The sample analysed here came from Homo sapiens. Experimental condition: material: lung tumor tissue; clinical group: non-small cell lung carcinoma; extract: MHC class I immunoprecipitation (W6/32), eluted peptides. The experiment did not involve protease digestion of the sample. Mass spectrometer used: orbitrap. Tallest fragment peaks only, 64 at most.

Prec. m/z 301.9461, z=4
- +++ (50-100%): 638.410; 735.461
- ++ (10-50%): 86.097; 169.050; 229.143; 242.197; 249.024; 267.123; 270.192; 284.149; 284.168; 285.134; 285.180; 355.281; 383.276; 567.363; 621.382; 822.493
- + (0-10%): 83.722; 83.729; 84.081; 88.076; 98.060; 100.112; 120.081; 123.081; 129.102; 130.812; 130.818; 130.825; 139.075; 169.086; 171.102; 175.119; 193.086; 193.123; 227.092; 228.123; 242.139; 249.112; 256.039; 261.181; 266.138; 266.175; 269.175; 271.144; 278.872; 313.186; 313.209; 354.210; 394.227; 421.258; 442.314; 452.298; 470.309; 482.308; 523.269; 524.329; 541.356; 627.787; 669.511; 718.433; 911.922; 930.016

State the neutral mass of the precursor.
The neutral mass is 1203.755 Da, from (m/z − 1.00728) × 4.

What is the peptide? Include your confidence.
RLLSPPLRPR (0.99)

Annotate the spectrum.
y5 (638.410) | y6 (735.461) | y7 (822.493) | b2 (270.192) | b3 (383.276) | y5-NH3 (621.382) | b5 (567.363) | Imm-L/I (86.097) | a3 (355.281) | a2 (242.197) | b4 (470.309) | y6-NH3 (718.433) | y1 (175.119) | y4-NH3 (524.329) | a4 (442.314) | b4-H2O (452.298) | y4 (541.356)

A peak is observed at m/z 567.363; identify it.
m/z 567.363 is identified as b5, representing the first 5 residues (RLLSP), charge 1+.

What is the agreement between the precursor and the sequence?
Calc. m/z 301.9464, error -0.9 ppm.

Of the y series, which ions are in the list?
y1, y4, y5, y6 and y7.

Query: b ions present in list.
b2, b3, b4 and b5.